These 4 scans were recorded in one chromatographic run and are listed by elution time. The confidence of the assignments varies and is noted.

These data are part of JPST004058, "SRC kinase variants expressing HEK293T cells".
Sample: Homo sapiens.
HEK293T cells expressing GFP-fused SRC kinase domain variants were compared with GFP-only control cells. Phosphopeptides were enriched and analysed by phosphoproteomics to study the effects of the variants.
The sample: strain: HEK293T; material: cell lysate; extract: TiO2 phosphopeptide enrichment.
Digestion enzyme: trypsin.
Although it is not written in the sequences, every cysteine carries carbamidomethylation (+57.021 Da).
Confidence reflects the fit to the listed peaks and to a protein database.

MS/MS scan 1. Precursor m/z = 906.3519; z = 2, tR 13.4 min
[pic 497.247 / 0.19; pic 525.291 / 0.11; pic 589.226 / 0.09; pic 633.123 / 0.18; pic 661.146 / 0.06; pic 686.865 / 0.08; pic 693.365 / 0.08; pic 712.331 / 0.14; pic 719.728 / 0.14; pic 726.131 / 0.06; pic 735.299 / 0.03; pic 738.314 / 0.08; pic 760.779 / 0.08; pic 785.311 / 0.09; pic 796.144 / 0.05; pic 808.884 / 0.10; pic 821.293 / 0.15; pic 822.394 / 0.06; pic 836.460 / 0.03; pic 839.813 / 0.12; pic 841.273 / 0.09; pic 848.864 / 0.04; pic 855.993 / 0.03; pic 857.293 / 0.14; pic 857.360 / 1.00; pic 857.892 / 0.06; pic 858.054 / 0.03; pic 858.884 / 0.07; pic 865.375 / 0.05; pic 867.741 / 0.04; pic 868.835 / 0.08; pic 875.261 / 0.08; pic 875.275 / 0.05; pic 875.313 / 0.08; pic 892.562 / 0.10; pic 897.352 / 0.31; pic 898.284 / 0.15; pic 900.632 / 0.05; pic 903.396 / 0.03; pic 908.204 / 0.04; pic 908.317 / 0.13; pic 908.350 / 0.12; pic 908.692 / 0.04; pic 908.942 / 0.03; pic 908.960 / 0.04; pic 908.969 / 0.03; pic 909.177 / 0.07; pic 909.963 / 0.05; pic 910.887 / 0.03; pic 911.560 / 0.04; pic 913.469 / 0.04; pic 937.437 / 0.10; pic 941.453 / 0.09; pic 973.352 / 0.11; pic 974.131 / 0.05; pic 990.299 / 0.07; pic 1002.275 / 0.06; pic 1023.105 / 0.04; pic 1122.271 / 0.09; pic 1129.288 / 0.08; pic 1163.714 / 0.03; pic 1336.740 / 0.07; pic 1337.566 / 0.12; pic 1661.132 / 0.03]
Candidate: RENPPVEDSS(ph)DEDDK, uncertain, 55%; RENPPVEDS(ph)SDEDDK, outside chance, 35%
The site of the modification is ambiguous.
Protein match: Dolichyl-diphosphooligosaccharide--protein glycosyltransferase subunit STT3B (STT3B, Q8TCJ2); Taxon: Homo sapiens
Peak labels (top candidate):
[pic 497.247 / 0.19 b4; pic 525.291 / 0.11 unassigned; pic 589.226 / 0.09 unassigned; pic 633.123 / 0.18 unassigned; pic 661.146 / 0.06 unassigned; pic 686.865 / 0.08 unassigned; pic 693.365 / 0.08 b6; pic 712.331 / 0.14 unassigned; pic 719.728 / 0.14 unassigned; pic 726.131 / 0.06 unassigned; pic 735.299 / 0.03 unassigned; pic 738.314 / 0.08 unassigned; pic 760.779 / 0.08 unassigned; pic 785.311 / 0.09 unassigned; pic 796.144 / 0.05 unassigned; pic 808.884 / 0.10 unassigned; pic 821.293 / 0.15 unassigned; pic 822.394 / 0.06 unassigned; pic 836.460 / 0.03 unassigned; pic 839.813 / 0.12 unassigned; pic 841.273 / 0.09 unassigned; pic 848.864 / 0.04 unassigned; pic 855.993 / 0.03 unassigned; pic 857.293 / 0.14 unassigned; pic 857.360 / 1.00 prec-H3PO4^2; pic 857.892 / 0.06 unassigned; pic 858.054 / 0.03 unassigned; pic 858.884 / 0.07 unassigned; pic 865.375 / 0.05 unassigned; pic 867.741 / 0.04 unassigned; pic 868.835 / 0.08 unassigned; pic 875.261 / 0.08 y7; pic 875.275 / 0.05 unassigned; pic 875.313 / 0.08 unassigned; pic 892.562 / 0.10 unassigned; pic 897.352 / 0.31 prec-H2O^2; pic 898.284 / 0.15 unassigned; pic 900.632 / 0.05 unassigned; pic 903.396 / 0.03 unassigned; pic 908.204 / 0.04 unassigned; pic 908.317 / 0.13 unassigned; pic 908.350 / 0.12 unassigned; pic 908.692 / 0.04 unassigned; pic 908.942 / 0.03 unassigned; pic 908.960 / 0.04 unassigned; pic 908.969 / 0.03 unassigned; pic 909.177 / 0.07 unassigned; pic 909.963 / 0.05 unassigned; pic 910.887 / 0.03 unassigned; pic 911.560 / 0.04 unassigned; pic 913.469 / 0.04 unassigned; pic 937.437 / 0.10 b8; pic 941.453 / 0.09 unassigned; pic 973.352 / 0.11 unassigned; pic 974.131 / 0.05 unassigned; pic 990.299 / 0.07 y8; pic 1002.275 / 0.06 unassigned; pic 1023.105 / 0.04 unassigned; pic 1122.271 / 0.09 unassigned; pic 1129.288 / 0.08 unassigned; pic 1163.714 / 0.03 unassigned; pic 1336.740 / 0.07 unassigned; pic 1337.566 / 0.12 b12-H3PO4; pic 1661.132 / 0.03 unassigned]

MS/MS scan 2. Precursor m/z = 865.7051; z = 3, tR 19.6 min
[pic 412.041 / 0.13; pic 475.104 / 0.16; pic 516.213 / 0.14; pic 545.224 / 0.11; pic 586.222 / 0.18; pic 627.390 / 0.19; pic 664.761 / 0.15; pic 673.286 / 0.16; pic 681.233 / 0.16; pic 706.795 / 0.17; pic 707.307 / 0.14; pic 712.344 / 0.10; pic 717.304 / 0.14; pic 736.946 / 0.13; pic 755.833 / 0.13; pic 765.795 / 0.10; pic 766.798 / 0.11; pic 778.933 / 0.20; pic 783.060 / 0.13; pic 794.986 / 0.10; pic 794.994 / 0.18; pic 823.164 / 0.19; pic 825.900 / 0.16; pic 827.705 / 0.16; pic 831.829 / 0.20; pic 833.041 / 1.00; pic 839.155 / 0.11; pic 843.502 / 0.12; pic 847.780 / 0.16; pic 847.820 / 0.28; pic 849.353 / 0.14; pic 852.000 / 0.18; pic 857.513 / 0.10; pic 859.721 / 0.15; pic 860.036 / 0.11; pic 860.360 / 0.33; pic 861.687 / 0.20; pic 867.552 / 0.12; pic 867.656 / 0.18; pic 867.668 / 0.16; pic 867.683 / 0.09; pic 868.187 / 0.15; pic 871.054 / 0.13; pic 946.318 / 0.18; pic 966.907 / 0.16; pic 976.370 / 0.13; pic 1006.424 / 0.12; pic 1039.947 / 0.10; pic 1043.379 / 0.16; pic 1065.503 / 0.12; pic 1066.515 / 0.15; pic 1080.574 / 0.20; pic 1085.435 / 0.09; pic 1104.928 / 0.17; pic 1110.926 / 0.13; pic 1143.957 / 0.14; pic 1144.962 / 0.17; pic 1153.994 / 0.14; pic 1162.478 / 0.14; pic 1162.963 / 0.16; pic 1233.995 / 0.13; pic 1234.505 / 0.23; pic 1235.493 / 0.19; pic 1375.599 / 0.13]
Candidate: KY(ph)QEDSDPERSDYEEQQLQK, probable, 90%
Theoretical neutral mass: 2594.0810 Da; Protein match: RNA demethylase ALKBH5 (ALKBH5, Q6P6C2); Taxon: Homo sapiens; Residues the ladder does not order: Y2-D7, S11-D12, Y13-E15, Q16-K20
Peak labels:
[pic 412.041 / 0.13 unassigned; pic 475.104 / 0.16 unassigned; pic 516.213 / 0.14 unassigned; pic 545.224 / 0.11 unassigned; pic 586.222 / 0.18 unassigned; pic 627.390 / 0.19 unassigned; pic 664.761 / 0.15 b10^2; pic 673.286 / 0.16 unassigned; pic 681.233 / 0.16 unassigned; pic 706.795 / 0.17 unassigned; pic 707.307 / 0.14 unassigned; pic 712.344 / 0.10 y11^2; pic 717.304 / 0.14 unassigned; pic 736.946 / 0.13 unassigned; pic 755.833 / 0.13 unassigned; pic 765.795 / 0.10 b12^2; pic 766.798 / 0.11 unassigned; pic 778.933 / 0.20 unassigned; pic 783.060 / 0.13 unassigned; pic 794.986 / 0.10 unassigned; pic 794.994 / 0.18 unassigned; pic 823.164 / 0.19 unassigned; pic 825.900 / 0.16 unassigned; pic 827.705 / 0.16 unassigned; pic 831.829 / 0.20 unassigned; pic 833.041 / 1.00 prec-H3PO4^3; pic 839.155 / 0.11 unassigned; pic 843.502 / 0.12 unassigned; pic 847.780 / 0.16 unassigned; pic 847.820 / 0.28 unassigned; pic 849.353 / 0.14 unassigned; pic 852.000 / 0.18 unassigned; pic 857.513 / 0.10 unassigned; pic 859.721 / 0.15 unassigned; pic 860.036 / 0.11 prec-NH3^3; pic 860.360 / 0.33 unassigned; pic 861.687 / 0.20 unassigned; pic 867.552 / 0.12 unassigned; pic 867.656 / 0.18 unassigned; pic 867.668 / 0.16 unassigned; pic 867.683 / 0.09 unassigned; pic 868.187 / 0.15 unassigned; pic 871.054 / 0.13 unassigned; pic 946.318 / 0.18 b7; pic 966.907 / 0.16 unassigned; pic 976.370 / 0.13 b15^2; pic 1006.424 / 0.12 unassigned; pic 1039.947 / 0.10 y17-NH3^2; pic 1043.379 / 0.16 b8; pic 1065.503 / 0.12 y8; pic 1066.515 / 0.15 y8+i; pic 1080.574 / 0.20 unassigned; pic 1085.435 / 0.09 unassigned; pic 1104.928 / 0.17 unassigned; pic 1110.926 / 0.13 unassigned; pic 1143.957 / 0.14 unassigned; pic 1144.962 / 0.17 unassigned; pic 1153.994 / 0.14 unassigned; pic 1162.478 / 0.14 unassigned; pic 1162.963 / 0.16 unassigned; pic 1233.995 / 0.13 y19^2; pic 1234.505 / 0.23 y19^2+i; pic 1235.493 / 0.19 unassigned; pic 1375.599 / 0.13 unassigned]

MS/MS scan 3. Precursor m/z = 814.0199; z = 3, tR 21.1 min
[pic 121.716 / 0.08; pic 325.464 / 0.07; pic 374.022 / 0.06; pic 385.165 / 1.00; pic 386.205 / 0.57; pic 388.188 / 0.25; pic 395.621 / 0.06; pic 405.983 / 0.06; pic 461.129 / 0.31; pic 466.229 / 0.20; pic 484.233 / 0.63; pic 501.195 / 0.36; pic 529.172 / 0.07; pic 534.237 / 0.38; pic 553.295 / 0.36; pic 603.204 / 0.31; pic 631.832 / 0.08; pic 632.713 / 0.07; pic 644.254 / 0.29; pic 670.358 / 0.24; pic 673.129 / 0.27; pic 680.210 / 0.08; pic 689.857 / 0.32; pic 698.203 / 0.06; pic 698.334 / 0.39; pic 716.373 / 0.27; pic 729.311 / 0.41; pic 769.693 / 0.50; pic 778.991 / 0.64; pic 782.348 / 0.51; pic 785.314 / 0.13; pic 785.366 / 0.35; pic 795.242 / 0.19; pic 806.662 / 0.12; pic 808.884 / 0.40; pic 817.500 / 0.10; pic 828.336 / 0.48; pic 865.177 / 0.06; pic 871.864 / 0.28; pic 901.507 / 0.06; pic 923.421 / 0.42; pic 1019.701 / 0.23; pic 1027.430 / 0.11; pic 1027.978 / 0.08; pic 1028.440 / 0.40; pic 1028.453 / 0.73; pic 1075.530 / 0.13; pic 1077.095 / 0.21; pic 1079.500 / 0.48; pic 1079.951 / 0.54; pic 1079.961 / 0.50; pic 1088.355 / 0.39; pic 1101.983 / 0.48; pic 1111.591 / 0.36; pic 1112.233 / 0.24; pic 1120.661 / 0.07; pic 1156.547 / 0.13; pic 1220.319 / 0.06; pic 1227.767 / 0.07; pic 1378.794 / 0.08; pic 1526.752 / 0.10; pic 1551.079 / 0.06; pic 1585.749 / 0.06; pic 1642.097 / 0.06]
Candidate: DPATVDVSGTGRPSPQNEGCTS(ph)K, favoured, 65%; DPATVDVSGTGRPSPQNEGCT(ph)SK, outside chance, 20%; none of these, outside chance, 15%
The site of the modification is ambiguous.
Protein match: SUMO-specific isopeptidase USPL1 (USPL1, Q5W0Q7); Taxon: Homo sapiens
Peak labels (top candidate):
[pic 121.716 / 0.08 unassigned; pic 325.464 / 0.07 unassigned; pic 374.022 / 0.06 unassigned; pic 385.165 / 1.00 b4; pic 386.205 / 0.57 unassigned; pic 388.188 / 0.25 unassigned; pic 395.621 / 0.06 unassigned; pic 405.983 / 0.06 unassigned; pic 461.129 / 0.31 unassigned; pic 466.229 / 0.20 b5-H2O; pic 484.233 / 0.63 b5; pic 501.195 / 0.36 unassigned; pic 529.172 / 0.07 unassigned; pic 534.237 / 0.38 y5-H3PO4; pic 553.295 / 0.36 unassigned; pic 603.204 / 0.31 unassigned; pic 631.832 / 0.08 unassigned; pic 632.713 / 0.07 unassigned; pic 644.254 / 0.29 unassigned; pic 670.358 / 0.24 unassigned; pic 673.129 / 0.27 unassigned; pic 680.210 / 0.08 unassigned; pic 689.857 / 0.32 unassigned; pic 698.203 / 0.06 unassigned; pic 698.334 / 0.39 b7; pic 716.373 / 0.27 unassigned; pic 729.311 / 0.41 unassigned; pic 769.693 / 0.50 unassigned; pic 778.991 / 0.64 unassigned; pic 782.348 / 0.51 unassigned; pic 785.314 / 0.13 unassigned; pic 785.366 / 0.35 b8; pic 795.242 / 0.19 unassigned; pic 806.662 / 0.12 unassigned; pic 808.884 / 0.40 unassigned; pic 817.500 / 0.10 unassigned; pic 828.336 / 0.48 y15^2; pic 865.177 / 0.06 unassigned; pic 871.864 / 0.28 y16^2; pic 901.507 / 0.06 unassigned; pic 923.421 / 0.42 unassigned; pic 1019.701 / 0.23 unassigned; pic 1027.430 / 0.11 unassigned; pic 1027.978 / 0.08 unassigned; pic 1028.440 / 0.40 y19^2; pic 1028.453 / 0.73 unassigned; pic 1075.530 / 0.13 unassigned; pic 1077.095 / 0.21 unassigned; pic 1079.500 / 0.48 unassigned; pic 1079.951 / 0.54 unassigned; pic 1079.961 / 0.50 unassigned; pic 1088.355 / 0.39 unassigned; pic 1101.983 / 0.48 unassigned; pic 1111.591 / 0.36 unassigned; pic 1112.233 / 0.24 unassigned; pic 1120.661 / 0.07 unassigned; pic 1156.547 / 0.13 b12; pic 1220.319 / 0.06 unassigned; pic 1227.767 / 0.07 unassigned; pic 1378.794 / 0.08 unassigned; pic 1526.752 / 0.10 unassigned; pic 1551.079 / 0.06 unassigned; pic 1585.749 / 0.06 unassigned; pic 1642.097 / 0.06 unassigned]

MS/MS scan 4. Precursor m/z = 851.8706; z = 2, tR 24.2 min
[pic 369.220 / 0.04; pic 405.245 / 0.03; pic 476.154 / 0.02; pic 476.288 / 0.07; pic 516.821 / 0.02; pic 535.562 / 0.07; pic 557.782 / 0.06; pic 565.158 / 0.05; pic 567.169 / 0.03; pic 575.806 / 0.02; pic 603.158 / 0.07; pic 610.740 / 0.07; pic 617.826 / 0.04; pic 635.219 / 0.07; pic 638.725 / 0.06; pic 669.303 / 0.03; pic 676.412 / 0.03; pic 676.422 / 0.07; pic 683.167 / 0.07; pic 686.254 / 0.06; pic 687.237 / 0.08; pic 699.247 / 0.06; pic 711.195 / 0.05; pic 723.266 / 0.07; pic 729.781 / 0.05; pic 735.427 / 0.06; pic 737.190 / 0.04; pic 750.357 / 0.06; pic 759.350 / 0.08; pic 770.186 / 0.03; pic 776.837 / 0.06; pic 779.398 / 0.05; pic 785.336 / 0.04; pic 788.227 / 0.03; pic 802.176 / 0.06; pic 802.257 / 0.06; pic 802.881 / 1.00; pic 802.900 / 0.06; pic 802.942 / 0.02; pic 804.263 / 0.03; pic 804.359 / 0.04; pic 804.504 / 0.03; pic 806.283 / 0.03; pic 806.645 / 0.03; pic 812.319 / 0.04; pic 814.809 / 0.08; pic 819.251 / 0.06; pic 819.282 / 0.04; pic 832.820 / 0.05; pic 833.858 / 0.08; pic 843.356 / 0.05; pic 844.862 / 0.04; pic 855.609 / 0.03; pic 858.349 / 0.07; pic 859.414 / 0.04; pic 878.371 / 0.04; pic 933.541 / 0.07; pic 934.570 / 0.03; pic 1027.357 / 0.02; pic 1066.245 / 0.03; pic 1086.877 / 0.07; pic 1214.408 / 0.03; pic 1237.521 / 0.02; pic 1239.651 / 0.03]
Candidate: DAS(ph)DGEDEKPPLPPR, probable, 90%
Theoretical neutral mass: 1701.7247 Da; Protein match: Phosphatidylinositol 3,4,5-trisphosphate 5-phosphatase 2 (INPPL1, O15357); Taxon: Homo sapiens; Residues the ladder does not order: D1-D4, G5-D7, P10-L12, P13-R15
Peak labels:
[pic 369.220 / 0.04 y3; pic 405.245 / 0.03 PPLP internal; pic 476.154 / 0.02 unassigned; pic 476.288 / 0.07 unassigned; pic 516.821 / 0.02 unassigned; pic 535.562 / 0.07 unassigned; pic 557.782 / 0.06 unassigned; pic 565.158 / 0.05 unassigned; pic 567.169 / 0.03 unassigned; pic 575.806 / 0.02 unassigned; pic 603.158 / 0.07 unassigned; pic 610.740 / 0.07 unassigned; pic 617.826 / 0.04 y11^2; pic 635.219 / 0.07 unassigned; pic 638.725 / 0.06 unassigned; pic 669.303 / 0.03 unassigned; pic 676.412 / 0.03 y6; pic 676.422 / 0.07 unassigned; pic 683.167 / 0.07 unassigned; pic 686.254 / 0.06 unassigned; pic 687.237 / 0.08 unassigned; pic 699.247 / 0.06 unassigned; pic 711.195 / 0.05 unassigned; pic 723.266 / 0.07 unassigned; pic 729.781 / 0.05 unassigned; pic 735.427 / 0.06 unassigned; pic 737.190 / 0.04 unassigned; pic 750.357 / 0.06 unassigned; pic 759.350 / 0.08 unassigned; pic 770.186 / 0.03 b7; pic 776.837 / 0.06 unassigned; pic 779.398 / 0.05 unassigned; pic 785.336 / 0.04 y14-H2O^2; pic 788.227 / 0.03 unassigned; pic 802.176 / 0.06 unassigned; pic 802.257 / 0.06 unassigned; pic 802.881 / 1.00 prec-H3PO4^2; pic 802.900 / 0.06 unassigned; pic 802.942 / 0.02 unassigned; pic 804.263 / 0.03 unassigned; pic 804.359 / 0.04 unassigned; pic 804.504 / 0.03 y7; pic 806.283 / 0.03 unassigned; pic 806.645 / 0.03 unassigned; pic 812.319 / 0.04 unassigned; pic 814.809 / 0.08 unassigned; pic 819.251 / 0.06 unassigned; pic 819.282 / 0.04 unassigned; pic 832.820 / 0.05 unassigned; pic 833.858 / 0.08 unassigned; pic 843.356 / 0.05 prec-NH3^2; pic 844.862 / 0.04 unassigned; pic 855.609 / 0.03 unassigned; pic 858.349 / 0.07 unassigned; pic 859.414 / 0.04 unassigned; pic 878.371 / 0.04 unassigned; pic 933.541 / 0.07 y8; pic 934.570 / 0.03 unassigned; pic 1027.357 / 0.02 unassigned; pic 1066.245 / 0.03 unassigned; pic 1086.877 / 0.07 unassigned; pic 1214.408 / 0.03 unassigned; pic 1237.521 / 0.02 unassigned; pic 1239.651 / 0.03 unassigned]